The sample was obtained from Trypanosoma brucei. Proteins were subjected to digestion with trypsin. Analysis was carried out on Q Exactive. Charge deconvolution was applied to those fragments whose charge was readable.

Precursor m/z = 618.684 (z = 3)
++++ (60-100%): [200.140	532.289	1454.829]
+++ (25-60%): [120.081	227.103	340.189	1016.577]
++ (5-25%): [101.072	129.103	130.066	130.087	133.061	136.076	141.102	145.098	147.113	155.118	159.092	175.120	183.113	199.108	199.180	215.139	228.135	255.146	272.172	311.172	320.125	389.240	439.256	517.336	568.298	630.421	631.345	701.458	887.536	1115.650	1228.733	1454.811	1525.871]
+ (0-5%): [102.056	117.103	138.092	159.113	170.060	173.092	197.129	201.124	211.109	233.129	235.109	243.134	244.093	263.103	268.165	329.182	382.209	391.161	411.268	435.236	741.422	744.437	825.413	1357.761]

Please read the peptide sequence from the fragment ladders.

The precursor appears at m/z 618.684 with charge 3+; its neutral mass is 1853.030 Da.

y series read C-terminus first; origin at water plus a proton (19.018):
y1 147.113: +128.095 = K
y3 389.240: +242.127 = tentatively E + L/I, or K + N, order unknown
y4 517.336: +128.096 = K
y5 630.421: +113.085 = L/I
y6 701.458: +71.037 = A
y7 887.536: +186.078 = W
y8 1016.577: +129.041 = E
y9 1115.650: +99.073 = V
y10 1228.733: +113.083 = L/I
y12 1454.829: +226.096 = tentatively E + P, order unknown
y13 1525.871: +71.042 = A
MH+ - last y ion: 328.17 = residues not identified by this step

The b-ion series, read from the N-terminus, with a start of 1.007 (one proton):
b2 228.135: +227.128 = tentatively A + R, or L/I + N, or Q + V, order unknown
b3 329.182: +101.047 = T

Reading, N- to C-terminus: [227.128]TA[226.096]LVEWALK[242.127]K (unresolved stretches are given as masses). L stands for leucine or isoleucine, which have the same mass.

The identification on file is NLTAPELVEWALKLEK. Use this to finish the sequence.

227.128 = NL (calculated 227.127)
226.096 = PE (calculated 226.095)
242.127 = LE (calculated 242.127)
Whole peptide: calculated 1853.030 Da, measured 1853.030.

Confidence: firm
Fragment matches: 1454.829 = y12 | 200.140 = a2 | 1016.577 = y8 | 227.103 = internal PE | 340.189 = internal PEL | 228.135 = b2 | 1228.733 = y10 | 1115.650 = y9 | 887.536 = y7 | 701.458 = y6 | 129.103 = y1-18 | 159.092 = Imm-W | 389.240 = y3 | 199.108 = internal PE-28 | 147.113 = y1 | 1525.871 = y13 | 311.172 = b3-18 | 145.098 = internal TA-28 | 630.421 = y5 | 517.336 = y4 | 439.256 = internal PELV | 568.298 = internal PELVE | 130.087 = y1-17 | 215.139 = internal LT | 173.092 = internal TA | 211.109 = b2-17 | 102.056 = Imm-E | 329.182 = b3 | 243.134 = internal EL | 197.129 = internal LT-18 | 382.209 = b4-18